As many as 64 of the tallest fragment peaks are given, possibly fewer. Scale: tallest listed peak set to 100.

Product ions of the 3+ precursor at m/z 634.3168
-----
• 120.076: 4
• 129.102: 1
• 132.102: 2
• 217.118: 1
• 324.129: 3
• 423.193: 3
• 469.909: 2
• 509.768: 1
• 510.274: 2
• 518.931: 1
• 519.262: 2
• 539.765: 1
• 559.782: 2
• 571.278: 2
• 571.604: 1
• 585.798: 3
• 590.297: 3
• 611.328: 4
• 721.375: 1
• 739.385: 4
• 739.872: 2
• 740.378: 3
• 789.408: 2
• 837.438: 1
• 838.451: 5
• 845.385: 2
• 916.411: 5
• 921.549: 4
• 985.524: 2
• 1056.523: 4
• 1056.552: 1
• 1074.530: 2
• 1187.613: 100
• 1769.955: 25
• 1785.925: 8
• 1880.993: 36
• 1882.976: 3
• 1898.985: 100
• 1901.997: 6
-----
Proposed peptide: ADHVSTYAAFVQTHRPT
Estimated probability: 90%
Close rivals: n/a
Molecular formula: C84H125N25O26 | Precursor mass error: +3.1 ppm | Matched intensity: 10% | Protein's organism: Homo sapiens | Precursor neutral mass: 1899.929 Da | Stretches of unproven order: A1-H3, S5-A8, H14-R15, P16-T17
Assignments: 838.451: y7, 916.411: b9, 611.328: y5, 739.385: y6, 324.129: b3, 423.193: b4, 985.524: y8, 845.385: b8, 789.408: y14²⁺, 510.274: y4, 739.872: y13²⁺, 721.375: y6-H2O, 217.118: y2, 1056.552: y9

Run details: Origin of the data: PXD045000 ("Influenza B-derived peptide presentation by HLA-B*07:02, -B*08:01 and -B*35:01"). The sample was prepared from Homo sapiens. Conditions of this sample: strain: C1R.B*07:02; material: B-lymphoblastoid cells; genotype: transfected with HLA-B*07:02; treatment: uninfected; extract: HLA class I peptides immunopurified with W6/32 antibody; fraction: pool 6. No protease digestion was performed before the peptides were measured. Spectra were acquired on Q Exactive.